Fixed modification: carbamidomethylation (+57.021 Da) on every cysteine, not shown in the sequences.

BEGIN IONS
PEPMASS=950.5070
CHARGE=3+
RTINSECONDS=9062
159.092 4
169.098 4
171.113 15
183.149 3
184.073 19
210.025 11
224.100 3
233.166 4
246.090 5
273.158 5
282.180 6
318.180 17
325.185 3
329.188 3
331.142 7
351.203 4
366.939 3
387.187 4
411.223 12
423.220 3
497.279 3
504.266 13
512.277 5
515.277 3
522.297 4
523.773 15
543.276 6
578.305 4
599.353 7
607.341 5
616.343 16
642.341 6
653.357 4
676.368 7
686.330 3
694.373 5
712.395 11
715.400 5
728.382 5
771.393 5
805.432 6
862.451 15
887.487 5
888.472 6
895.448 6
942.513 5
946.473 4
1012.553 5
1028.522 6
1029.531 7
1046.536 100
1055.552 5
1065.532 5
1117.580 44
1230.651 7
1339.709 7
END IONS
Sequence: AVFPAIETLSICLGFIAPSGSTIVEEK
Posterior probability: 0.90
Mods: only the fixed ones; Formula: C130H209N29O40S; Calculated mass: 2848.4932 Da; Mass error: +2.1 ppm; Backbone bonds with an ion: 9 of 26; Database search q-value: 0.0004; Species: Salmo salar; Precursor neutral mass: 2848.499 Da; Residues whose order the peaks leave open: A1-V2, P4-I6, E7-F15, P18-S19, S21-I23, V24-K27
Fragment annotation:
504.266: y4
805.432: y7
862.451: y8
1046.536: y10
523.773: y10^2
1117.580: y11
1230.651: y12
171.113: b2
318.180: b3
599.353: b6
387.187: y3-18
423.220: y8-17^2
1028.522: y10-18
169.098: internal PA
282.180: internal PAI
331.142: internal CLG
411.223: internal PAIE
543.276: internal PSGSTI
1029.531: y10-18 13C

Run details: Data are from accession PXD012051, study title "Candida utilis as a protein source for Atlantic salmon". Biological source: Salmo salar. Atlantic salmon were fed a fishmeal control diet or diets with soybean meal and/or Candida utilis yeast to study distal intestine responses and plasma proteome changes. Plasma from four fish per diet (fishmeal, soybean meal, soybean meal plus 200 g/kg C. utilis, fishmeal plus 200 g/kg C. utilis) was sampled after 30 days of feeding and analysed by label-free proteomics. Cleavage enzyme: trypsin. Source instrument: Q Exactive.